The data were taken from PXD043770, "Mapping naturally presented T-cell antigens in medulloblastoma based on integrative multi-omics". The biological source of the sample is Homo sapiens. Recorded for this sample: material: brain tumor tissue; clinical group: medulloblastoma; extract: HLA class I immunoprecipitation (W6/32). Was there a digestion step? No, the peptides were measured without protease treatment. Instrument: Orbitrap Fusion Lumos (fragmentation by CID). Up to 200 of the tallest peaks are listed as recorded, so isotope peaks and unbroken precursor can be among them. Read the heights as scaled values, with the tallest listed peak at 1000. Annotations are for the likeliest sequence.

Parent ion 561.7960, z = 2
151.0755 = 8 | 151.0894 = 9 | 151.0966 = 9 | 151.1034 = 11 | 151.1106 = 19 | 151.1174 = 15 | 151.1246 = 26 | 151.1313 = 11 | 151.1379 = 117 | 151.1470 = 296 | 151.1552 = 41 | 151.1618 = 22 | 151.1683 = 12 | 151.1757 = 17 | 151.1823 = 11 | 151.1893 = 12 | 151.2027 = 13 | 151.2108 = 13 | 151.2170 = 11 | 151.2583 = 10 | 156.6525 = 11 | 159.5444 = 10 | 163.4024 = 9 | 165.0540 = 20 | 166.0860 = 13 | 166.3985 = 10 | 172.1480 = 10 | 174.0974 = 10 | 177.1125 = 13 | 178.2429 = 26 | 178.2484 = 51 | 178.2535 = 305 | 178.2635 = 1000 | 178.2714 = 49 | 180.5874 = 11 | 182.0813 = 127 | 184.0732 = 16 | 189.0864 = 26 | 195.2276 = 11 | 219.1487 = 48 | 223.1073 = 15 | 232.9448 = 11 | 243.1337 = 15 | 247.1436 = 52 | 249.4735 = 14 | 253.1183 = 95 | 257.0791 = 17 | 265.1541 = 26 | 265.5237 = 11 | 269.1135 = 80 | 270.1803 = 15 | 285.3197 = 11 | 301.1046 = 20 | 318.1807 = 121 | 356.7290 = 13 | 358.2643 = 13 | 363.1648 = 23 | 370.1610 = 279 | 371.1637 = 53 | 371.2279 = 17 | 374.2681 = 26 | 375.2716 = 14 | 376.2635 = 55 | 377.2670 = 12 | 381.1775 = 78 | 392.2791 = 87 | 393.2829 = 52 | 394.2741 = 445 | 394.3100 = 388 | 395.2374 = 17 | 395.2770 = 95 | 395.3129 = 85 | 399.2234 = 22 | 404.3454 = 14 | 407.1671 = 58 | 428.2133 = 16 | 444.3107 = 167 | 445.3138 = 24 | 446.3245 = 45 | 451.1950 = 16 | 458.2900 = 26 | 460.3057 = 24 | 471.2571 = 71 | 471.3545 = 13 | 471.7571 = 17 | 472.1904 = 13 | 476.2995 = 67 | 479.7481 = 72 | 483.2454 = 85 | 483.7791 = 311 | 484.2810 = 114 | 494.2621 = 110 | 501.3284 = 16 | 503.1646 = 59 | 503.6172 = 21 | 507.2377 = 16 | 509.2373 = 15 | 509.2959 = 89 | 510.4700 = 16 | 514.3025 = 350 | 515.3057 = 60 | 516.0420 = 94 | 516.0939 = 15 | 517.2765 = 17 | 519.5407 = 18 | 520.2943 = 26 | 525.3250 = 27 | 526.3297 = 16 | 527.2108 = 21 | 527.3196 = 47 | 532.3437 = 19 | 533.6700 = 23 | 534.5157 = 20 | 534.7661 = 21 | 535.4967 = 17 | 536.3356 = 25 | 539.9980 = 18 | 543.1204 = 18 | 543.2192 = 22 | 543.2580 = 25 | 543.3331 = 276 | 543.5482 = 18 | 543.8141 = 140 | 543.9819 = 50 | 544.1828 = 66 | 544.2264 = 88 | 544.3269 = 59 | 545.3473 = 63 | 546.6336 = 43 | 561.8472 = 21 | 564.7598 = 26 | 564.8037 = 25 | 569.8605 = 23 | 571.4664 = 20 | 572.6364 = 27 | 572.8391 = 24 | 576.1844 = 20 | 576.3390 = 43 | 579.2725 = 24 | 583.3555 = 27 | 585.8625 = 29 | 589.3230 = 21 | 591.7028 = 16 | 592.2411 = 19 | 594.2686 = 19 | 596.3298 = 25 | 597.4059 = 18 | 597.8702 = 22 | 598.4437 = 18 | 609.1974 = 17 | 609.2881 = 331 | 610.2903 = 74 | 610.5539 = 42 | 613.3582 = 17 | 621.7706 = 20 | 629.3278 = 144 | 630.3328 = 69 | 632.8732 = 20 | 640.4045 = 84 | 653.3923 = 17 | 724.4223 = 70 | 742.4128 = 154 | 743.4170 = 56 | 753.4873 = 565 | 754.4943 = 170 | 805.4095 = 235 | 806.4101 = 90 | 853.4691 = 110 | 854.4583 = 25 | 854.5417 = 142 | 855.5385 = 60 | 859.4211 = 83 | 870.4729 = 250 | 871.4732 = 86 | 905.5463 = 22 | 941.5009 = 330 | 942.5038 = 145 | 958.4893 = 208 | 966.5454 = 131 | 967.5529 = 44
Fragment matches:
182.0813 → y1+ +Y
253.1183 → y2+ +A
381.1775 → y3+ +Q
494.2621 → y4+ +L
609.2881 → y5+ +D
805.4095 → y7+ +PV
247.1436 → b2+ +FV
318.1807 → b3+ +A
514.3025 → b5+ +PV
629.3278 → b6+ +D
742.4128 → b7+ +L
870.4729 → b8+ +Q
941.5009 → b9+ +A
363.1648 → y3-H2O+
859.4211 → y8-NH3+
958.4893 → y9-NH3+
219.1487 → a2+
428.2133 → internal-DLQA
515.3057 → b5+ isotope
610.2903 → y5+ isotope
630.3328 → b6+ isotope
743.4170 → b7+ isotope
806.4101 → y7+ isotope
871.4732 → b8+ isotope
942.5038 → b9+ isotope
Top hit: FVAPVDLQAY, probability 99%
Chemical formula: C54H79N11O15
Calculated monoisotopic mass: 1121.5757 Da
Mass error: +1.5 ppm
Cleavages seen: 7 of 9
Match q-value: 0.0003
Protein match: PH-interacting protein (PHIP, Q8WWQ0)
Protein's organism: Homo sapiens
Precursor neutral mass: 1121.577 Da
Order not shown by the fragments: F1-V2, P4-V5
Apparently also in the isolation window: GVIEKLLTSY, charge 2, m/z 561.82; its peaks: y2+ 269.1135, b3+ 270.1803, y3+ 370.1610, b4+ 399.2234, y4+ 483.2454, b5+ 527.3196, y5+ 596.3298, b6+ 640.4045, y6+ 724.4223, b7+ 753.4873, y7+ 853.4691, y8+ 966.5454